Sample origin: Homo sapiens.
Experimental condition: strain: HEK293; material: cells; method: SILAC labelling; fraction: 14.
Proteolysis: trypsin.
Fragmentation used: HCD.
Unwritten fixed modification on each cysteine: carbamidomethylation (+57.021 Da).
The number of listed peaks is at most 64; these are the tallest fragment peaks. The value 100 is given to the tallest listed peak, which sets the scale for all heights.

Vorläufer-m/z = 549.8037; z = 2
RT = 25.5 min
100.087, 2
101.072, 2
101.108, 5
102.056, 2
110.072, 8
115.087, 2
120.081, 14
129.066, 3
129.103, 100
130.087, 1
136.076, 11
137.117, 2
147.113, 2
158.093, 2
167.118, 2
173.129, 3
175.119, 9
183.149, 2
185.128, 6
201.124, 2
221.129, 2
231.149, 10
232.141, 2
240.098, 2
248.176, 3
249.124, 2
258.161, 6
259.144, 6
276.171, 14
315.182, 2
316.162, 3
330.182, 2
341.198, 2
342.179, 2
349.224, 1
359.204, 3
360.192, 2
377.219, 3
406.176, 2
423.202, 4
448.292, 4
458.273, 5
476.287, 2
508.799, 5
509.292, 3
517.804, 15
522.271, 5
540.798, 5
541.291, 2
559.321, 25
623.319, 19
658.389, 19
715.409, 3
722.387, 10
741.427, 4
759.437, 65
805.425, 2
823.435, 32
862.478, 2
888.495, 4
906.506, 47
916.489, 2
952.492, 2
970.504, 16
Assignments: 101.108 -> a1+; 120.081 -> Imm-F; 158.093 -> y1-NH3+; 173.129 -> int TV-CO; 175.119 -> y1+; 201.124 -> int TV; 221.129 -> int FT-CO; 248.176 -> a2+; 249.124 -> int FT; 258.161 -> b2-H2O+; 259.144 -> b2-NH3+; 276.171 -> b2+; 349.224 -> a3+; 359.204 -> b3-H2O+; 360.192 -> b3-NH3+; 377.219 -> b3+; 406.176 -> y3-NH3+; 423.202 -> y3+; 448.292 -> a4+; 458.273 -> b4-H2O+; 476.287 -> b4+; 517.804 -> prec-CH4SO++; 522.271 -> y4+; 540.798 -> prec-H2O++; 541.291 -> prec-NH3++; 559.321 -> b5-H2O+; 623.319 -> y5+; 658.389 -> b6-H2O+; 722.387 -> y6+; 759.437 -> b7-H2O+; 805.425 -> y7-H2O+; 823.435 -> y7+; 906.506 -> y8-CH4SO+; 952.492 -> y8-H2O+; 970.504 -> y8+
Rank 1: KFTVTVTM[Oxidation]R
Assignment confidence: very strong, 99%
Could also be: none found
Mods: oxidation on M8
Formula: C48H83N13O14S
Calculated monoisotopic mass: 1097.5903 Da
Intensity explained: 65%
Cleavages seen: 7 of 8
Protein match: Large ribosomal subunit protein bL28m (MRPL28, Q13084)
Position in protein: 122-130
Taxon: Homo sapiens
Measured neutral mass: 1097.593 Da